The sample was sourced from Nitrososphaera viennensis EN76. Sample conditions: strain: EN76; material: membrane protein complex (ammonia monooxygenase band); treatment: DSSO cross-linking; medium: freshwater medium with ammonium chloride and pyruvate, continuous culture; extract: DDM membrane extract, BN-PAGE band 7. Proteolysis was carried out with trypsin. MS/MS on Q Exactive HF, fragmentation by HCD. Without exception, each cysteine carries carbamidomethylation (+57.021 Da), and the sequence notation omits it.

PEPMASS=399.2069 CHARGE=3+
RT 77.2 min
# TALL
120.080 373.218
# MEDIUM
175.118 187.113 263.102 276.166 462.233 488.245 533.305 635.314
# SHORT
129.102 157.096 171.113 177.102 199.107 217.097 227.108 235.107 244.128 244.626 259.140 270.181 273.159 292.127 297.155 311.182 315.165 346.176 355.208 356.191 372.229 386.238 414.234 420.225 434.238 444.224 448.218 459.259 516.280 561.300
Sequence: LGVSGFFDPTR
ID confidence: firm, 99%
Modified residues: none | Elemental formula: C55H82N14O16 | Calculated mass: 1194.6033 Da | Bond coverage: 8 of 10 | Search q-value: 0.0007 | Protein match: Heme-copper oxidase subunit I (coxA1, A0A060HUC8) | Location: 206-216 | Residues the ladder does not order: L1-G2, S4-G5
Annotation: 120.080 is immonium F, 129.102 is int GV-28, 157.096 is int GV, 171.113 is b2, 175.118 is y1, 187.113 is y3^2+, 199.107 is int PT, 235.107 is int FD-28, 244.128 is int GVS, 244.626 is y4^2+, 259.140 is y2-17, 263.102 is int FD, 270.181 is b3, 276.166 is y2, 292.127 is int SGF, 355.208 is y3-18, 356.191 is y3-17, 373.218 is y3, 386.238 is a5, 414.234 is b5, 488.245 is y4, 533.305 is a6, 561.300 is b6, 635.314 is y5